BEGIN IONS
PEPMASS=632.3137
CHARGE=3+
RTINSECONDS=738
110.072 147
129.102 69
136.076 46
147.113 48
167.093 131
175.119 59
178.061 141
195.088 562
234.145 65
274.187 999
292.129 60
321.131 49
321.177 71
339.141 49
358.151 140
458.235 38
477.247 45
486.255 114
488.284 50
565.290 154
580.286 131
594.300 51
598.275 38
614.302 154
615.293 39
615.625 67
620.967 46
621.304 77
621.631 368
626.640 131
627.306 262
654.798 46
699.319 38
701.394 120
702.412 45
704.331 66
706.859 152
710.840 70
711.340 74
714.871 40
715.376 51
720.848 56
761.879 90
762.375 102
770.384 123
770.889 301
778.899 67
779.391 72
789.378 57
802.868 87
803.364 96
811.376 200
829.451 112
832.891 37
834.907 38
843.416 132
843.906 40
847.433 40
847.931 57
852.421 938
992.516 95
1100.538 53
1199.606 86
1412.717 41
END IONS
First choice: NSHQNKGHYQNVVDVR
Probability: 99%
Chemical formula: C79H123N29O26
Mass error: -0.1 ppm
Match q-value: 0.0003
Precursor neutral mass: 1893.919 Da
Fragment annotation: 110.072 is imm. H, 136.076 is imm. Y, 175.119 is y1, 274.187 is y2, 321.131 is b3-H2O, 339.141 is b3, 358.151 is internal GHY, 488.284 is y4, 565.290 is y9²⁺, 594.300 is y15³⁺, 626.640 is p-NH3³⁺, 654.798 is b11²⁺, 701.394 is y6, 704.331 is b12²⁺, 714.871 is y12²⁺, 715.376 is y12²⁺ M+1, 770.384 is y13-NH3²⁺, 778.899 is y13²⁺, 802.868 is b14-NH3²⁺, 803.364 is b14-NH3²⁺ M+1, 811.376 is b14²⁺, 829.451 is y7, 847.433 is y14²⁺, 847.931 is y14²⁺ M+1, 992.516 is y8

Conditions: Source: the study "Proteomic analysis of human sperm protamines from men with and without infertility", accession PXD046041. The origin of the sample is Homo sapiens. Sample conditions: material: sperm; extract: acid-extracted protamines, gel bands of protamine 1 and 2. The sample was digested using trypsin. Instrument: Orbitrap Fusion Lumos.